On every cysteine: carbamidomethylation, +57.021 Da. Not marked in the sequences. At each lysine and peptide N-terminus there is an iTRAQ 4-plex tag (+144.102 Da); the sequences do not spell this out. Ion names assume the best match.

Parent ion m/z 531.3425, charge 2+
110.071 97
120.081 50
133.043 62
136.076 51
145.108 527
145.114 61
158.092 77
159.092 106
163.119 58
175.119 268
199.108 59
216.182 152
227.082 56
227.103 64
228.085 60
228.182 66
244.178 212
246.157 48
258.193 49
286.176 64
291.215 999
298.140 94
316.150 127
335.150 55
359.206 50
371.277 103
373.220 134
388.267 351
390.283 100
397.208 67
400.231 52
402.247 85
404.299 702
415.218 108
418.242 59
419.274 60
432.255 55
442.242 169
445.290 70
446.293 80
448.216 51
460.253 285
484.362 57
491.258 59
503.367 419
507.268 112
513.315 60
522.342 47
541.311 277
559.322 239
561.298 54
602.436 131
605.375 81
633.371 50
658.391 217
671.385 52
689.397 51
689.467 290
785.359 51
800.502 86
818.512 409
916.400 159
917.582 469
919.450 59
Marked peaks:
mz,ion
291.215,y1
404.299,y2
503.367,y3
602.436,y4
689.467,y5
818.512,y6
244.178,b1
373.220,b2
460.253,b3
559.322,b4
658.391,b5
800.502,y6-H2O
442.242,b3-H2O
541.311,b4-H2O
216.182,a1
432.255,a3
522.342,prec-H2O 2+
286.176,internal SVV
298.140,internal ESV-H2O
316.150,internal ESV
415.218,internal ESVV
145.108,cleaved tag
Call: VESVVIK
P(correct): 99%
Formula: C43[13C]6H88N10[15N]2O13
Theoretical neutral mass: 1060.6736 Da
Error: -2.9 ppm
Intensity explained: 61%
Bonds covered: 6 of 6
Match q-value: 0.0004
Protein match: Myoferlin (Myof, Q69ZN7)
Observed mass: 1060.670 Da
Order taken from the database: none

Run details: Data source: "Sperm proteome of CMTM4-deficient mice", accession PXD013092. This one is from Mus musculus. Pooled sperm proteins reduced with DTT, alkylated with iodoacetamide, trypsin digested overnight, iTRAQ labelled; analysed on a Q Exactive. Experimental condition: material: sperm; itraq mix: Cmtm4 knockout and wild type. Protease: trypsin. For these measurements the instrument was Q Exactive.